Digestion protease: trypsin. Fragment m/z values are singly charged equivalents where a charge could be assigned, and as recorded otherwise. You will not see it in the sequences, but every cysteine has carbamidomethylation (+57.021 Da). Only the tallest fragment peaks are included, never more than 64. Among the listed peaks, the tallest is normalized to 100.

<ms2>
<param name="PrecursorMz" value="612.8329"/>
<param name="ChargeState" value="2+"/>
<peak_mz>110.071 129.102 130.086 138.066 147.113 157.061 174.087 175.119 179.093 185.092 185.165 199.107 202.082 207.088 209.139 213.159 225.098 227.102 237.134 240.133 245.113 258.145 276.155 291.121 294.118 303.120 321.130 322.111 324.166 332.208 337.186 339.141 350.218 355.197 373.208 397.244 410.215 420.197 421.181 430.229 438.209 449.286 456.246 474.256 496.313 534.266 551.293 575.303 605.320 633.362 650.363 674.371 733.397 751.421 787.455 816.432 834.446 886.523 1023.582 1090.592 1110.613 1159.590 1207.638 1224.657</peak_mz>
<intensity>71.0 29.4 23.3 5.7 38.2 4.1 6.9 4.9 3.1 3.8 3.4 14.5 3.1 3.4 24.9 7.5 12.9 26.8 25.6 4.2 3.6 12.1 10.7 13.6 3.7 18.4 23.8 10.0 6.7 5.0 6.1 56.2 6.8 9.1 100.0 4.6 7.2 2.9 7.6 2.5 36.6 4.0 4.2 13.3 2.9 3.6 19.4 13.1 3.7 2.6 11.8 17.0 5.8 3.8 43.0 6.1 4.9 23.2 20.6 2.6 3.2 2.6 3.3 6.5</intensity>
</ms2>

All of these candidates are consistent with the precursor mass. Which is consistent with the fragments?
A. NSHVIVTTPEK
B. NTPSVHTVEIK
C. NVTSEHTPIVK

A
Ion types: b and y; matched: 15 for A, 2 for B and 2 for C.

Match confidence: 99%
Ion assignments: 110.07 is imm(H) | 129.10 is y1-H2O | 130.09 is y1-NH3 | 147.11 is y1 | 174.09 is a2 | 185.17 is internal VI-CO | 199.11 is internal TP | 202.08 is b2 | 207.09 is internal SH-H2O | 209.14 is internal HV-CO | 213.16 is internal VI | 225.10 is internal SH | 227.10 is internal PE | 237.13 is internal HV | 258.15 is y2-H2O | 276.16 is y2 | 321.13 is b3-H2O | 322.11 is b3-NH3 | 324.17 is internal SHV | 339.14 is b3 | 350.22 is internal HVI | 355.20 is y3-H2O | 373.21 is y3 | 410.22 is a4 | 420.20 is b4-H2O | 421.18 is b4-NH3 | 438.21 is b4 | 449.29 is internal HVIV | 456.25 is y4-H2O | 474.26 is y4 | 534.27 is b5-NH3 | 551.29 is b5 | 575.30 is y5 | 650.36 is b6 | 674.37 is y6 | 733.40 is b7-H2O | 787.46 is y7 | 834.45 is b8-H2O | 886.52 is y8 | 1023.58 is y9 | 1110.61 is y10 | 1224.66 is prec